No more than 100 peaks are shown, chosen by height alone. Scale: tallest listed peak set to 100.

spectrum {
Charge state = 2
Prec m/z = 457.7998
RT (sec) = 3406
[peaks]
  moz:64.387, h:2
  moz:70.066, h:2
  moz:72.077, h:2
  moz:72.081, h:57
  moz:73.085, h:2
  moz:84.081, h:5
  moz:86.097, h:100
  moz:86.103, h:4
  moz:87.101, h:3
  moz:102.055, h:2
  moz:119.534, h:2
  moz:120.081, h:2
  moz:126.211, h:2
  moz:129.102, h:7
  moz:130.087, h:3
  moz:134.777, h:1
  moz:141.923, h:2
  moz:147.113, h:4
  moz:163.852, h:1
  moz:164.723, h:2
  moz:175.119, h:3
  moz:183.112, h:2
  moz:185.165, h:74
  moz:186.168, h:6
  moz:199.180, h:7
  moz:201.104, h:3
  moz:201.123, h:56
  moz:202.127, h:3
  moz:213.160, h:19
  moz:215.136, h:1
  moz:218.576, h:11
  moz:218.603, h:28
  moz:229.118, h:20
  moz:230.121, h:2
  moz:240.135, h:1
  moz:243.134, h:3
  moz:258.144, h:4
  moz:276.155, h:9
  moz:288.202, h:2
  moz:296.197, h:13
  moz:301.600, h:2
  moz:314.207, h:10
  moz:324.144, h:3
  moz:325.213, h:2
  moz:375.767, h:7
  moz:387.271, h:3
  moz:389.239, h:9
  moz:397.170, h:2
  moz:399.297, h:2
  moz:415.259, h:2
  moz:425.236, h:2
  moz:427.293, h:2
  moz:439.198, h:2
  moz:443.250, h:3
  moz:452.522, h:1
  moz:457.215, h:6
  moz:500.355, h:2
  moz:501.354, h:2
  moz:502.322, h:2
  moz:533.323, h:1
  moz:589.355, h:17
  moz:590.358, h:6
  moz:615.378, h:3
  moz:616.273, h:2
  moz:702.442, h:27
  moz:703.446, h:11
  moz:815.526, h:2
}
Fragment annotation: 147.113 -> y1, 276.155 -> y2, 389.239 -> y3, 502.322 -> y4, 589.355 -> y5, 702.442 -> y6, 815.526 -> y7, 213.160 -> b2, 129.102 -> y1-H2O, 130.087 -> y1-NH3, 258.144 -> y2-H2O, 185.165 -> a2, 183.112 -> IS-H2O internal, 201.123 -> IS internal, 243.134 -> LE internal, 296.197 -> IIS-H2O internal, 314.207 -> IIS internal, 427.293 -> IISL internal, 443.250 -> SLLE internal, 72.081 -> imm V, 84.081 -> imm K-NH3, 86.097 -> imm L/I, 102.055 -> imm E, 73.085 -> imm V isotope, 87.101 -> imm L/I isotope, 186.168 -> a2 isotope, 202.127 -> IS internal isotope, 590.358 -> y5 isotope, 703.446 -> y6 isotope
Top candidate: VIISLLEK (confidence 99%)
Modified residues: none
Molecular formula: C43H79N9O12
Bond coverage: 7 of 7
Measured neutral mass: 913.585 Da

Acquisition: The material is from Drosophila melanogaster. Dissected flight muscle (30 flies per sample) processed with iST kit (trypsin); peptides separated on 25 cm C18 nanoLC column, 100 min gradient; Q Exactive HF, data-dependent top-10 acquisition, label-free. Experimental condition: material: flight muscle. Digestion: trypsin. These are HCD spectra acquired on Q Exactive HF.